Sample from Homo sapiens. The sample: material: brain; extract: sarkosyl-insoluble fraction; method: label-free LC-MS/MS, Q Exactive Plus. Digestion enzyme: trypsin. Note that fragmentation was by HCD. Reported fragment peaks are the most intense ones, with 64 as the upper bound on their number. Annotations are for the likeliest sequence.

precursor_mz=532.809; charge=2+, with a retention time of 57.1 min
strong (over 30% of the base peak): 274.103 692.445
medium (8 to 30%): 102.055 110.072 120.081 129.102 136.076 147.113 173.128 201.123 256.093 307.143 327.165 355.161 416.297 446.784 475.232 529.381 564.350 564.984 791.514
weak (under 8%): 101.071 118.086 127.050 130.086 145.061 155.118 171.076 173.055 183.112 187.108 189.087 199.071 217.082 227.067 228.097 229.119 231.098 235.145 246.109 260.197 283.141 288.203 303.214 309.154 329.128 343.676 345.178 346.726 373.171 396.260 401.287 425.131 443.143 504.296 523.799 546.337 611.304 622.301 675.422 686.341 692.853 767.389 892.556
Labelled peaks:
- 692.445: y5
- 274.103: b3
- 529.381: y4
- 129.102: y1-H2O
- 173.128: int TV-CO
- 256.093: b3-H2O
- 791.514: y6
- 416.297: y3
- 136.076: Imm-Y
- 147.113: y1
- 355.161: b4-H2O
- 201.123: int TV
- 446.784: y7++
- 130.086: y1-NH3
- 173.055: b2
- 217.082: int DT
- 183.112: int TV-H2O
- 199.071: int DT-H2O
- 373.171: b4
- 303.214: y2
- 504.296: y8++
- 675.422: y5-NH3
- 546.337: int YILR
- 892.556: y7
- 346.726: y5++
- 396.260: y6++
- 189.087: int DT-CO
- 345.178: a4
- 523.799: p-H2O++
- 246.109: a3
- 145.061: a2
Suggested sequence: GDTVYILRK
Est. probability: 99%
PTMs: none; Elemental formula: C48H81N13O14; Calculated monoisotopic mass: 1063.6026 Da; Cleavages seen: 8 of 8; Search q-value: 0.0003; Source protein: Sorbin and SH3 domain-containing protein 2 (SORBS2, O94875); Position in protein: 887-895; Protein's organism: Homo sapiens; Stretches of unproven order: none